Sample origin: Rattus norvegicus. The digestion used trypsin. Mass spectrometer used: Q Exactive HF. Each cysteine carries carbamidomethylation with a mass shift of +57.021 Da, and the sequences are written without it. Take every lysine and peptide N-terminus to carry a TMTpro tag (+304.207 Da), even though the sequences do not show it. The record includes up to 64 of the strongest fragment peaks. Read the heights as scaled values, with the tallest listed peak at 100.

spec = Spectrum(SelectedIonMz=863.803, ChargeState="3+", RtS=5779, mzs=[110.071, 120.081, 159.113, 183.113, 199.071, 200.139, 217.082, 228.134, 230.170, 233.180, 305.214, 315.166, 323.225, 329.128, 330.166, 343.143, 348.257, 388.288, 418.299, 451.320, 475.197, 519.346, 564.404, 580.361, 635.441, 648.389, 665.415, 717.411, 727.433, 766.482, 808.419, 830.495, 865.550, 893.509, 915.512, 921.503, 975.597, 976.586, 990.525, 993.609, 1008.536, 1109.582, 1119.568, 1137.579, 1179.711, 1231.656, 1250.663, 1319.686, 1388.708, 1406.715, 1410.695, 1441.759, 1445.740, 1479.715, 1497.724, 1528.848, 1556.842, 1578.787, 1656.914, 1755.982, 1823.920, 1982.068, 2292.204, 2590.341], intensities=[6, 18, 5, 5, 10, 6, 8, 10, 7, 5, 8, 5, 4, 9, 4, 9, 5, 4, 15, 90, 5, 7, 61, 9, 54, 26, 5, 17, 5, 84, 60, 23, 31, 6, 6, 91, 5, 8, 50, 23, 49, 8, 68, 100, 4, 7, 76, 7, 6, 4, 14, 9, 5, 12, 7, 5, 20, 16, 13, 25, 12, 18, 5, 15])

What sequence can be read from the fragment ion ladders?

Taking the precursor at m/z 863.803 with its charge of 3+, we get a neutral mass of 2588.387 Da.

y-ion ladder, read starting at the C-terminus, from H2O plus a proton (19.018):
y1 451.320: +432.302 = K(+304.21)
y2 564.404: +113.084 = L/I
y3 635.441: +71.037 = A
y4 766.482: +131.041 = M
y5 865.550: +99.068 = V
y6 993.609: +128.059 = Q
y8 1179.711: +186.102 = possibly S + V (order not shown)
Remainder from the last y ion to MH+: 1409.68 = a gap of unknown composition

b ladder (N-terminus first), start = proton (1.007):
b1 418.299: +417.292 = L/I with the terminal +304.21
b2 519.346: +101.047 = T
b3 648.389: +129.043 = E
b4 808.419: +160.030 = C(+57.02)
b5 921.503: +113.084 = L/I
b6 1008.536: +87.033 = S
b7 1137.579: +129.043 = E
b8 1250.663: +113.084 = L/I
b9 1410.695: +160.032 = C(+57.02)
b10 1497.724: +87.029 = S
b? 1823.920: +326.196 = a gap of unknown composition

Joining the ladders at b 1497.724 and y 993.609: 99.07 = V

ITECLSELCSVQVMALK is the matched peptide, and its calculated mass is 2588.387 Da. The steps do not tell L from I, so the letters chosen there are not shown by the ladders.

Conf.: 99%
Peak annotations: 199.071 -> int(SE-H2O), 200.139 -> int(VQ-CO), 217.082 -> int(SE), 228.134 -> int(VQ), 305.214 -> cleaved tag, 315.166 -> int(SVQ), 330.166 -> int(LSE), 418.299 -> b1, 451.320 -> y1, 475.197 -> int(CSVQ), 519.346 -> b2, 564.404 -> y2, 635.441 -> y3, 648.389 -> b3, 766.482 -> y4, 808.419 -> b4, 865.550 -> y5, 893.509 -> a5, 921.503 -> b5, 976.586 -> y6-NH3, 990.525 -> b6-H2O, 993.609 -> y6, 1008.536 -> b6, 1109.582 -> a7, 1119.568 -> b7-H2O, 1137.579 -> b7, 1179.711 -> y8, 1250.663 -> b8, 1410.695 -> b9, 1479.715 -> b10-H2O, 1497.724 -> b10, 1578.787 -> b11-H2O, 1823.920 -> b13